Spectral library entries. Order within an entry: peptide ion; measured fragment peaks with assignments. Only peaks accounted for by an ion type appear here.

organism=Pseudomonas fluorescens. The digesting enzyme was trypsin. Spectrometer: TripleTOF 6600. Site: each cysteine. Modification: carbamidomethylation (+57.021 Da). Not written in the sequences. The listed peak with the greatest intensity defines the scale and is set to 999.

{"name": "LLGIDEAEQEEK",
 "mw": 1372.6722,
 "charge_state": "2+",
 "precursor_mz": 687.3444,
 "mz": [86.097,129.102,199.182,227.175,284.200,662.293,733.336,862.382,977.408,1090.483,1147.516,1260.604],
 "abundance": [79,27,128,55,51,39,84,67,421,46,999,45],
 "ion": ["immonium L/I","y1-H2O","a2","b2","b3","y5","y6","y7","y8","y9","y10","y11"]}
Confidence: near certain